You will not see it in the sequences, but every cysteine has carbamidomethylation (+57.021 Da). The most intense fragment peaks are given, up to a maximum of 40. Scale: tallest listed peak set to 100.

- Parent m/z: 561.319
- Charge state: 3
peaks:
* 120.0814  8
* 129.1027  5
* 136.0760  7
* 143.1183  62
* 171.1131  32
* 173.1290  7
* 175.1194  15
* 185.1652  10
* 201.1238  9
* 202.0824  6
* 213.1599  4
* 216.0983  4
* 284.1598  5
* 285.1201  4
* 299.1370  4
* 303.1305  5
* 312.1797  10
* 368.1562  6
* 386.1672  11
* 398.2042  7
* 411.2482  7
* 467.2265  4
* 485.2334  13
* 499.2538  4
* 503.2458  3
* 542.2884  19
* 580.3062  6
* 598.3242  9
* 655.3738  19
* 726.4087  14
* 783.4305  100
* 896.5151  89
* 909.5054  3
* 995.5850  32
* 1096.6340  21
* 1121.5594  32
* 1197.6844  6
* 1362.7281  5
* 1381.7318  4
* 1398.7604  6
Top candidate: AVISNTTVIGAIMVHR 99%
PTMs: none
Formula: C73H128N22O21S
Share of listed intensity explained: 79%
Annotated peaks:
175.1194: y1
312.1797: y2
411.2482: y3
542.2884: y4
655.3738: y5
726.4087: y6
783.4305: y7
896.5151: y8
995.5850: y9
1096.6340: y10
1197.6844: y11
1398.7604: y13
171.1131: b2
1381.7318: y13-NH3
143.1183: a2
173.1290: internal IS-CO
185.1652: internal VI-CO
201.1238: internal IS
202.0824: internal SN
213.1599: internal VI
216.0983: internal NT
285.1201: internal SNT-H2O
303.1305: internal SNT

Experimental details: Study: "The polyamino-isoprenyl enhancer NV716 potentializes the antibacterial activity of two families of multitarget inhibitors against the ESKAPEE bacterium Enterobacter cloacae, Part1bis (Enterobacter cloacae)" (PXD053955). The specimen is from Enterobacter cloacae. Sample details: strain: ATCC 23355; material: cell lysate; extract: streptavidin enrichment of click-labelled proteins. Digested with trypsin. The mass spectrometer was Q Exactive Plus. Note that fragments of known charge are reported as if singly charged.